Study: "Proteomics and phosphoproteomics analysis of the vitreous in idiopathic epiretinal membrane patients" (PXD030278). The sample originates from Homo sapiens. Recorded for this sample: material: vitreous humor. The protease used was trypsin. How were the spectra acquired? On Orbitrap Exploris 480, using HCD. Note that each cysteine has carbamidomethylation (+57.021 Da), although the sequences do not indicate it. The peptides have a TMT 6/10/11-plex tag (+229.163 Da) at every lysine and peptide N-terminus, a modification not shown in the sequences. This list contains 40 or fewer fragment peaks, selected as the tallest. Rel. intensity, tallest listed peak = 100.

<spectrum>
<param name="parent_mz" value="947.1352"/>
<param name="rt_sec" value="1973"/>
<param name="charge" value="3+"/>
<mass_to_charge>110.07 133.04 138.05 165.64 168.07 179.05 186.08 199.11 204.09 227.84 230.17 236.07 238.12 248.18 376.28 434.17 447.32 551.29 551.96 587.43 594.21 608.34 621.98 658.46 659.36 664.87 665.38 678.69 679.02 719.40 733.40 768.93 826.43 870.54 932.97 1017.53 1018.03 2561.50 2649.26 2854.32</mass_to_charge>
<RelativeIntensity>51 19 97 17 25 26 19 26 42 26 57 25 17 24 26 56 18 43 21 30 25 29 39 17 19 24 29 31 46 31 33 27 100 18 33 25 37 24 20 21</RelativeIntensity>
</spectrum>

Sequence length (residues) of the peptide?
It contains 23 residues.

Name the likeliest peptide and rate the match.
KAPDAGGCLHADPDLGVLCPTGC [0.99]

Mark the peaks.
[(179.05, "y1"), (236.07, "y2"), (434.17, "y4"), (594.21, "y5"), (587.43, "b1"), (658.46, "b2"), (870.54, "b4"), (608.34, "b8++"), (664.87, "b9++"), (733.40, "b10++"), (768.93, "b11++"), (826.43, "b12++"), (1017.53, "b16++"), (110.07, "imm(H)"), (133.04, "imm(C(cam))"), (230.17, "intact tag"), (665.38, "b9++ 13C"), (1018.03, "b16++ 13C")]

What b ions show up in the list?
b1, b2, b4, b8, b9, b10, b11, b12 and b16.

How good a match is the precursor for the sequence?
The calculated value is m/z 947.1362, and the resulting error is -1.1 ppm.